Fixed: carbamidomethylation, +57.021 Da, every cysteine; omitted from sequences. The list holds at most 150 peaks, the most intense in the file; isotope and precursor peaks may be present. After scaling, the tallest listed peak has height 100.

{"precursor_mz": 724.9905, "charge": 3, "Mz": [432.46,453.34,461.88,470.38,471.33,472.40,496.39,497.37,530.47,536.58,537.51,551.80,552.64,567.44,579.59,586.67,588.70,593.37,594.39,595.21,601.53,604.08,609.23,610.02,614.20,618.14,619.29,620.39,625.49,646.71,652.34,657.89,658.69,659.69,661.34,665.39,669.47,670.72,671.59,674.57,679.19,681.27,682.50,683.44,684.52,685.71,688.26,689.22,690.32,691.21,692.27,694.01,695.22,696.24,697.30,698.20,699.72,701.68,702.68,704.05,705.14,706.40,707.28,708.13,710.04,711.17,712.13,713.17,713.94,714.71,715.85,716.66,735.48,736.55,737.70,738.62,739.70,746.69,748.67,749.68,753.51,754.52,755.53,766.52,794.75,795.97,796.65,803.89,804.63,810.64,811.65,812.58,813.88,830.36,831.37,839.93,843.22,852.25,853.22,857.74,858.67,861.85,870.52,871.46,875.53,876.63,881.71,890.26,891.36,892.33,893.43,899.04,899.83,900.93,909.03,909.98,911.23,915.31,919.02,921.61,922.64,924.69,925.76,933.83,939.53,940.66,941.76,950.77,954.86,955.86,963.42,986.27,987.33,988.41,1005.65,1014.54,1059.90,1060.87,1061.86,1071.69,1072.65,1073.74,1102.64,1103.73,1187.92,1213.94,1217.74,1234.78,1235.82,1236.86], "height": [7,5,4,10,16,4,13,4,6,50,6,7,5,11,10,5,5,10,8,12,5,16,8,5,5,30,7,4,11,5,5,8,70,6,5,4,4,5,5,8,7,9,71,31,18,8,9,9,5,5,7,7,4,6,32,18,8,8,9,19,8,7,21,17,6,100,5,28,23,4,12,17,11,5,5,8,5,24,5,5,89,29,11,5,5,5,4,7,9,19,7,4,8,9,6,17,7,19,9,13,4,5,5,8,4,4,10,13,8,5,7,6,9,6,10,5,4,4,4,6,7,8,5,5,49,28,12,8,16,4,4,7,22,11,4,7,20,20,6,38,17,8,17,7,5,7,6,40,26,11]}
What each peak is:
496.39 → y4
567.44 → y5 +A
682.50 → y6 +D
753.51 → y7 +A
939.53 → y8 +W
1102.64 → y9 +Y
625.49 → y10++ +M(ox)
852.25 → y14++
909.03 → y15++ +N
471.33 → b5
697.30 → b7 +PE
810.64 → b8 +L
924.69 → b9 +N
1071.69 → b10 +M(ox)
536.58 → b10++
1234.78 → b11 +Y
618.14 → b11++
711.17 → b12++ +W
746.69 → b13++ +A
890.26 → b16++ +DAT
735.48 → y7-H2O
472.40 → b5 isotope
497.37 → y4 isotope
683.44 → y6 isotope
698.20 → b7 isotope
754.52 → y7 isotope
811.65 → b8 isotope
925.76 → b9 isotope
940.66 → y8 isotope
1072.65 → b10 isotope
1103.73 → y9 isotope
1235.82 → b11 isotope
Candidate: SPATNPELNM(ox)YWADATM(ox)TK
Assignment confidence: 99%
Formula: C93H141N23O33S2
Matched intensity: 45%
Bond coverage: 12 of 18
Measured neutral mass: 2171.950 Da
Order not shown by the fragments: S1-T4, P6-E7, M17-K19

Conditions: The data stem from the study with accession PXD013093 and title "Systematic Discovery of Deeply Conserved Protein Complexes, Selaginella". Sample origin: Selaginella moellendorffii. Recorded for this sample: run type: fraction series; material: green tissue; extract: native protein extract, size exclusion chromatography; fraction: SEC fraction 30. The proteins underwent trypsin digestion. Acquisition was done on Orbitrap Fusion Lumos. Fragment m/z values are accurate only to about 0.5.